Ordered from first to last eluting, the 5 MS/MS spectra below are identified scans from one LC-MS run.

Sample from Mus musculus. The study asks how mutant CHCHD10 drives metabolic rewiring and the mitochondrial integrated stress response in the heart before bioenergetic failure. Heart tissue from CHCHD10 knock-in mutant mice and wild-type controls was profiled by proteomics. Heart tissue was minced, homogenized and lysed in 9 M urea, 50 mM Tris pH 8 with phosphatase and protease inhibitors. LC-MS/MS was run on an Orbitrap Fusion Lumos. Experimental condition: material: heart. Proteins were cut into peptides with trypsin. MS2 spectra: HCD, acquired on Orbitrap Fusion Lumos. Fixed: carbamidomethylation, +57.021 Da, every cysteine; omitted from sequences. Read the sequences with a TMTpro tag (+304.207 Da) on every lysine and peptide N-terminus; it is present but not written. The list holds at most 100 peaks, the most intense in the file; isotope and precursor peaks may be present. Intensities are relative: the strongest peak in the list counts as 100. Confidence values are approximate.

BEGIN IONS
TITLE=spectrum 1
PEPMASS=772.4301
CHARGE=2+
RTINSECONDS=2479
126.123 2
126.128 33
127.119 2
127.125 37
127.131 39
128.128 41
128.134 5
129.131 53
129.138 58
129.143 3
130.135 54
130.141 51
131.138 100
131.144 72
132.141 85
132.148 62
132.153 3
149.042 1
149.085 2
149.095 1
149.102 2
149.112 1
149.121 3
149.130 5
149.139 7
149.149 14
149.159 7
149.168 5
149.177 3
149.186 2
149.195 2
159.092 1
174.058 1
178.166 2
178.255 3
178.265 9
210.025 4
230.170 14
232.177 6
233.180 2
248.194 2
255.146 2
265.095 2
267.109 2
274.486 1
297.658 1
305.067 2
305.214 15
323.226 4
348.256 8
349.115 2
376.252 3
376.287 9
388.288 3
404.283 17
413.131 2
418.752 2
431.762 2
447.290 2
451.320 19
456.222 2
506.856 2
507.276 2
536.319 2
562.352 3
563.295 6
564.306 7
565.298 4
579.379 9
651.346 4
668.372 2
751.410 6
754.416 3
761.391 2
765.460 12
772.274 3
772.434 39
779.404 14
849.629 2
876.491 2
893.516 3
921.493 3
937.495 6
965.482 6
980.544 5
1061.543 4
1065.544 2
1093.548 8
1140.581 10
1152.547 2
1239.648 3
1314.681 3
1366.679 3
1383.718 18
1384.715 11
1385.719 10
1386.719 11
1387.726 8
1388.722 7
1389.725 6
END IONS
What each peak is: y1 +K (451.32), y2 +Q (579.38), y3 +W (765.46), y4 +Q (893.52), y5 +S (980.54), y6 +C (1140.58), b1 +V (404.28), b3 +CS (651.35), b4 +Q (779.40), b5 +W (965.48), b6 +Q (1093.55), y2-NH3 (562.35), y4-NH3 (876.49), b4-H2O (761.39), a1 (376.29), a2 (536.32), a4 (751.41), a5 (937.50), a6 (1065.54), p(2+) (772.43), immonium W (159.09), tag ion (305.21), tag reporter (126.12), tag reporter (126.13), tag reporter (127.12), tag reporter (127.13), tag reporter (127.13), tag reporter (128.13), tag reporter (128.13), tag reporter (129.13), tag reporter (129.14), tag reporter (129.14), tag reporter (130.14), tag reporter (130.14), tag reporter (131.14), tag reporter (131.14), tag reporter (132.14), tag reporter (132.15), tag reporter (132.15)
Best hit: VCSQWQK (very strong, 99%)
Chemical formula: C56[13C]14H112N14[15N]4O18S | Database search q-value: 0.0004 | Protein: Protein phosphatase 1F (Ppm1f, Q8CGA0) | Precursor neutral mass: 1542.846 Da

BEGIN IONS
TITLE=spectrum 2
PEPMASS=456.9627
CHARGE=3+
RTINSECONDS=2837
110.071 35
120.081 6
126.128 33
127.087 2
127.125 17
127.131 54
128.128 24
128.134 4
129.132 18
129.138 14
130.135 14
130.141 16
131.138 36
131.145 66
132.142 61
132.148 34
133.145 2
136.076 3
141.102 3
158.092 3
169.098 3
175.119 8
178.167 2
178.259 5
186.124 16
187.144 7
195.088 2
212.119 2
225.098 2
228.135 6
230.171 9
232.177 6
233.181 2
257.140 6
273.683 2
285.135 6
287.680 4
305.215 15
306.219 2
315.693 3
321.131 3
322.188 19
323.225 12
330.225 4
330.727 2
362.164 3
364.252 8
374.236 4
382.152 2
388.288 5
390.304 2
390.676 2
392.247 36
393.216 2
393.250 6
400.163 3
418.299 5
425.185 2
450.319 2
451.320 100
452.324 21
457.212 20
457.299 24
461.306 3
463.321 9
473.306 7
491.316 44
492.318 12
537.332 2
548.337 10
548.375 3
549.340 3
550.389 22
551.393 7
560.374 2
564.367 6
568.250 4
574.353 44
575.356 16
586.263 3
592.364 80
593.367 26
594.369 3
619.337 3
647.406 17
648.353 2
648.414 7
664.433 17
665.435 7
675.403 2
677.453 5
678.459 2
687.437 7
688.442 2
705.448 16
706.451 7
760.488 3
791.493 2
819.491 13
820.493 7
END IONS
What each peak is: y1 +K (451.32), y2 +V (550.39), y3 +N (664.43), b1 +S (392.25), b2 +V (491.32), b3 +T (592.36), b4 +I (705.45), b5 +N (819.49), y3-NH3 (647.41), y4-NH3 (760.49), b2-H2O (473.31), b3-H2O (574.35), b4-H2O (687.44), a1 (364.25), a2 (463.32), a3 (564.37), a4 (677.45), a5 (791.49), int(IN) (228.14), tag ion (305.22), tag reporter (126.13), tag reporter (127.13), tag reporter (127.13), tag reporter (128.13), tag reporter (128.13), tag reporter (129.13), tag reporter (129.14), tag reporter (130.14), tag reporter (130.14), tag reporter (131.14), tag reporter (131.15), tag reporter (132.14), tag reporter (132.15), tag reporter (133.15), tag ion iso1 (306.22), b1 iso1 (393.25), y1 iso1 (452.32), b2 iso1 (492.32), y2 iso1 (551.39), b3-H2O iso1 (575.36), b3 iso1 (593.37), b3 iso2 (594.37), y3-NH3 iso1 (648.41), y3 iso1 (665.44), a4 iso1 (678.46), b4-H2O iso1 (688.44), b4 iso1 (706.45), b5 iso1 (820.49)
Best hit: SVTINVK (very strong, 99%)
Chemical formula: C49[13C]14H111N11[15N]4O17 | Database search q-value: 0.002 | Protein: Titin (Ttn, A2ASS6) | Precursor neutral mass: 1367.866 Da

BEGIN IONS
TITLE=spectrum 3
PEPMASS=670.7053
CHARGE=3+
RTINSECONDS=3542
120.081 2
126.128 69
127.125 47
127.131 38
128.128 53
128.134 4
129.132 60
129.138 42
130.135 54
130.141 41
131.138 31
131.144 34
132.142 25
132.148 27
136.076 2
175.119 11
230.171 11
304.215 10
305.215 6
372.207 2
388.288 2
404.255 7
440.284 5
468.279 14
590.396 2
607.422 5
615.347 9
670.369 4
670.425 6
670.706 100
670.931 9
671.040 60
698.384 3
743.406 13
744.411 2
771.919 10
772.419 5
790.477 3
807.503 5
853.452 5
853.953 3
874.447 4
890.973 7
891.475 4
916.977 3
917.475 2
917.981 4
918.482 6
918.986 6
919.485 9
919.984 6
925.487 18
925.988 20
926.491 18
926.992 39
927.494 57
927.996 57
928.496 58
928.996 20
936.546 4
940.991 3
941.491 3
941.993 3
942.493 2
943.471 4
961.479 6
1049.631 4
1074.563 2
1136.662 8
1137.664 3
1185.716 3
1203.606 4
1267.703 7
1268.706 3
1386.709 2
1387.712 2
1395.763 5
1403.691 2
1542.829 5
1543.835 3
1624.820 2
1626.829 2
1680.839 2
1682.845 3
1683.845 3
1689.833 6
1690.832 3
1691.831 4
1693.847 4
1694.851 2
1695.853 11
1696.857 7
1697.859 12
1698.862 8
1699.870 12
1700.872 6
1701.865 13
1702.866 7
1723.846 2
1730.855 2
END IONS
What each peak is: y1 +R (175.12), y2 +K (607.42), y2(2+) (304.22), y4 +AE (807.50), y4(2+) (404.26), y5 +E (936.55), y6 +L (1049.63), y7 +S (1136.66), y8 +M (1267.70), y9 +Q (1395.76), y9(2+) (698.38), y10 +F (1542.83), y10(2+) (771.92), b1 +Y (468.28), b2 +F (615.35), b3 +Q (743.41), b4 +M (874.45), b5 +S (961.48), b6 +L (1074.56), b7 +E (1203.61), b9 +AE (1403.69), y2-NH3 (590.40), y4-NH3 (790.48), b5-H2O (943.47), a1 (440.28), p(3+) (670.71), immonium F (120.08), immonium Y (136.08), tag ion (305.22), tag reporter (126.13), tag reporter (127.13), tag reporter (127.13), tag reporter (128.13), tag reporter (128.13), tag reporter (129.13), tag reporter (129.14), tag reporter (130.14), tag reporter (130.14), tag reporter (131.14), tag reporter (131.14), tag reporter (132.14), tag reporter (132.15), p(3+) iso1 (671.04), b3 iso1 (744.41), y10(2+) iso1 (772.42), y7 iso1 (1137.66), y8 iso1 (1268.71), y10 iso1 (1543.84)
Best hit: YFQMSLEAEKR (very strong, 99%)
Chemical formula: C78[13C]14H146N18[15N]4O25S | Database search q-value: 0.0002 | Protein: Laminin subunit beta-1 (Lamb1, P02469) | Precursor neutral mass: 2009.094 Da

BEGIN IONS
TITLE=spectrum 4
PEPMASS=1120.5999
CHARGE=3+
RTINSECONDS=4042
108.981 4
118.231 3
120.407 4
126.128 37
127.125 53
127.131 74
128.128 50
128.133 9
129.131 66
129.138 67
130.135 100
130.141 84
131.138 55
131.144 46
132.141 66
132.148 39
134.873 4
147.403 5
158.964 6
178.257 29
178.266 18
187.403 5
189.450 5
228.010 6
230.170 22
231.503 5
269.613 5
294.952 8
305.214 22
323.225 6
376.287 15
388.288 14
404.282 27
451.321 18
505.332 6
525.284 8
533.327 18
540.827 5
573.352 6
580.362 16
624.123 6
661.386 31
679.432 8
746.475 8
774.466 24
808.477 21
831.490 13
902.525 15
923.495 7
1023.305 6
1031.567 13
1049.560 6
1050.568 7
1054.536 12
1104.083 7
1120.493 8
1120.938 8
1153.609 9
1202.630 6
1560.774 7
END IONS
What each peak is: y1 +K (451.32), y2 +E (580.36), y3 +V (679.43), y4 +E (808.48), y5 +D (923.50), y6 +M (1054.54), y7 +V (1153.61), b1 +V (404.28), b2 +E (533.33), b3 +Q (661.39), b4 +L (774.47), b5 +G (831.49), b6 +A (902.53), b7 +E (1031.57), b9 +GN (1202.63), b15(2+) (1104.08), a1 (376.29), a2 (505.33), a4 (746.48), tag ion (305.21), tag reporter (126.13), tag reporter (127.13), tag reporter (127.13), tag reporter (128.13), tag reporter (128.13), tag reporter (129.13), tag reporter (129.14), tag reporter (130.14), tag reporter (130.14), tag reporter (131.14), tag reporter (131.14), tag reporter (132.14), tag reporter (132.15)
Best hit: VEQLGAEGNVEESQKVMDEVEK (very strong, 99%)
Chemical formula: C125[13C]21H242N30[15N]6O50S | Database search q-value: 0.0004 | Protein: Putative RNA-binding protein Luc7-like 2 (Luc7l2, Q7TNC4) | Precursor neutral mass: 3358.778 Da

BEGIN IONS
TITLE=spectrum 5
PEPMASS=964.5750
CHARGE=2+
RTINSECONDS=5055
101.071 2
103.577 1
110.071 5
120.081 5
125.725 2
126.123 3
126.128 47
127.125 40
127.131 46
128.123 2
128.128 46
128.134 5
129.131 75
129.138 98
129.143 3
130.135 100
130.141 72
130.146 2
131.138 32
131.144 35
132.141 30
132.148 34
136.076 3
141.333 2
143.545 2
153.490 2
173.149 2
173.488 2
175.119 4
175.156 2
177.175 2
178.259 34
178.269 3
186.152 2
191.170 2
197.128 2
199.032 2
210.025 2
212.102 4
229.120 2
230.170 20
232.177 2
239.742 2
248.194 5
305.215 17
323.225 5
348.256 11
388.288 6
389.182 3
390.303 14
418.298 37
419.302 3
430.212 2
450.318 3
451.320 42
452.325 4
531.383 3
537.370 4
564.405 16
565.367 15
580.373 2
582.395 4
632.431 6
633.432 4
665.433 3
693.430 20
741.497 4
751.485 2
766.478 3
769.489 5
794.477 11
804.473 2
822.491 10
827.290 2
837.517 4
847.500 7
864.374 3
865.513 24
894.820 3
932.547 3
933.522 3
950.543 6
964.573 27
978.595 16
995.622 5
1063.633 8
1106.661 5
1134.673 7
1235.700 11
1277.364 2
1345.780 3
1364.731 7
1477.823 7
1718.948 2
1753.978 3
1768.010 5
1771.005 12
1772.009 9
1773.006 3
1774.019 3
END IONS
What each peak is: y1 +K (451.32), y2 +I (564.41), y4 +EE (822.49), y5 +Q (950.54), y6 +L (1063.63), y7 +A (1134.67), b1 +L (418.30), b2 +F (565.37), b3 +Q (693.43), b4 +T (794.48), b5 +A (865.51), b6 +L (978.60), b7 +Q (1106.66), b8 +E (1235.70), b9 +E (1364.73), b10 +I (1477.82), y4-H2O (804.47), y5-H2O (932.55), y5-NH3 (933.52), y9-H2O (1345.78), b5-H2O (847.50), a1 (390.30), a2 (537.37), a3 (665.43), a4 (766.48), a5 (837.52), p(2+) (964.57), immonium Q (101.07), immonium F (120.08), tag ion (305.22), tag reporter (126.12), tag reporter (126.13), tag reporter (127.13), tag reporter (127.13), tag reporter (128.12), tag reporter (128.13), tag reporter (128.13), tag reporter (129.13), tag reporter (129.14), tag reporter (129.14), tag reporter (130.14), tag reporter (130.14), tag reporter (130.15), tag reporter (131.14), tag reporter (131.14), tag reporter (132.14), tag reporter (132.15), b1 iso1 (419.30), y1 iso1 (452.33)
Best hit: LFQTALQEEIK (very strong, 99%)
Chemical formula: C76[13C]14H148N16[15N]4O25 | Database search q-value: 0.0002 | Protein: Ras GTPase-activating-like protein IQGAP1 (Iqgap1, Q9JKF1) | Precursor neutral mass: 1927.135 Da